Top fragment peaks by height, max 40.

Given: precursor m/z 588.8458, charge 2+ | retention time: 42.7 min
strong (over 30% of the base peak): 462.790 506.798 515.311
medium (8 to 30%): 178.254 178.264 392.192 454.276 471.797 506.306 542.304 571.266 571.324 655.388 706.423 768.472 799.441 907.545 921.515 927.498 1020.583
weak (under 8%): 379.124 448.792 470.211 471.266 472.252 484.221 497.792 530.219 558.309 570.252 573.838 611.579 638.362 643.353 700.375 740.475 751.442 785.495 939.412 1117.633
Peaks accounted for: 706.423 y6 | 921.515 y8 +SQ | 1020.583 y9 +V | 471.266 b4 | 542.304 b5 +A | 655.388 b6 +L | 768.472 b7 +I | 462.790 b8^2 +R | 506.306 b9^2 +S | 392.192 y3-NH3 | 638.362 b6-NH3 | 751.442 b7-NH3 | 907.545 b8-NH3 | 454.276 b8-NH3^2 | 497.792 b9-NH3^2 | 740.475 a7
Candidate peptides:
  RVSQALIRSF 99%
Calculated monoisotopic mass: 1175.6775 Da
Bond coverage: 8 of 9
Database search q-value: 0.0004
Species: Homo sapiens
Residues whose order the peaks leave open: S3-Q4

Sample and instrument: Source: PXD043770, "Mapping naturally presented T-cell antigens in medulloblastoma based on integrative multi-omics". Biological source: Homo sapiens. Tissue lysed in CHAPS buffer; HLA-I (W6/32) and HLA-II (Tü39/L243) immunoaffinity purification, TFA elution, ultrafiltration; some ZipTip C18 desalted, others direct injection; label-free DDA on Orbitrap Fusion Lumos. Proteolytic digestion was not part of the sample preparation. MS/MS on Orbitrap Fusion Lumos, fragmentation by CID.